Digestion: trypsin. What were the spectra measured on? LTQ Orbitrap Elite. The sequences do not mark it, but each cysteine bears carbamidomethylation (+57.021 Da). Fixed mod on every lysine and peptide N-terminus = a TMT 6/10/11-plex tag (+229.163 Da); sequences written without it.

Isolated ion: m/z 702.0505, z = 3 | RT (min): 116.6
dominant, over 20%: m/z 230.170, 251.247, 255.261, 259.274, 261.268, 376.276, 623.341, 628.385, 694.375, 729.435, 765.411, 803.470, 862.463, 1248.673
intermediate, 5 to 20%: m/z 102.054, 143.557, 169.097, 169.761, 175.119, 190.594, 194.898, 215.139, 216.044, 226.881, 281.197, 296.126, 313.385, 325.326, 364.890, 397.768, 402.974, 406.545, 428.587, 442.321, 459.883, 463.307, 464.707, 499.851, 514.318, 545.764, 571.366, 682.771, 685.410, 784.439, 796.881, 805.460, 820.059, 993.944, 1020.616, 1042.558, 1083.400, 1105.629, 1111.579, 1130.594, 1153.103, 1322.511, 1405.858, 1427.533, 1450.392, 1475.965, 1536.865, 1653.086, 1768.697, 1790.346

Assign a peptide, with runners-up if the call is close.
VIEGTPSESLPAACSK (confidence 99%)

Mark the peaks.
imm(E) 102.054 | tag ion 230.170 | y1 376.276 | b2 442.321 | y2 463.307 | b3 571.366 | y3 623.341 | b4 628.385 | y4 694.375 | b5 729.435 | y5 765.411 | y6 862.463 | b8 1042.558 | b9-H2O 1111.579

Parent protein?
Transgelin (MGAL_10B011673, A0A8B6E9J1), residues 66 to 81; the same sequence is also encoded elsewhere (other genes: 1).